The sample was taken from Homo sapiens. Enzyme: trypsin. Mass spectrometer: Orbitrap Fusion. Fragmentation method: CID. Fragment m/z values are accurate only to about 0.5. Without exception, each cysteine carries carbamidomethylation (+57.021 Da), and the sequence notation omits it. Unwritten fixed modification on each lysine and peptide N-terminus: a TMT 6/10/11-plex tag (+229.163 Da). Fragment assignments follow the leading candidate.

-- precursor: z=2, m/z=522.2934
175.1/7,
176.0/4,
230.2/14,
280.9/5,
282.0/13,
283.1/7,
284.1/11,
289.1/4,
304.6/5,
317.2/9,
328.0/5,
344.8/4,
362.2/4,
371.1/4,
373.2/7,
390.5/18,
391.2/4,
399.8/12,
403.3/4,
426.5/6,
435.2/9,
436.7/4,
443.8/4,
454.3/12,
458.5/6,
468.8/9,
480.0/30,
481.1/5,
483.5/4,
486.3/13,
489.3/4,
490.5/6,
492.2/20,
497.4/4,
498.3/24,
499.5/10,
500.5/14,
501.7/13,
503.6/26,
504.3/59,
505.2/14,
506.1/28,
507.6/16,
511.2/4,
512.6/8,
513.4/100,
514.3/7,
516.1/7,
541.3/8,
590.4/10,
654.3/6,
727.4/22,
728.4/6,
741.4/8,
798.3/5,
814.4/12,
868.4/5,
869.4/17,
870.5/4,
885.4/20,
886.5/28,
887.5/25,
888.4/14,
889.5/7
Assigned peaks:
175.1 → y1
390.5 → y4
503.6 → y5
590.4 → y6
727.4 → y7
317.2 → b1
454.3 → b2
541.3 → b3
654.3 → b4
741.4 → b5
798.3 → b6
869.4 → b7
373.2 → y4-17
486.3 → y5-17
728.4 → y7+i
870.5 → b7+i
ID: SHSLSGAR
ID confidence: 0.99
PTMs: only the fixed ones; Elemental formula: C40[13C]4H75N14[15N]O14; Monoisotopic mass: 1042.5722 Da; Error: +0.0 ppm; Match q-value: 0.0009; Observed mass: 1042.572 Da; Order taken from the database: none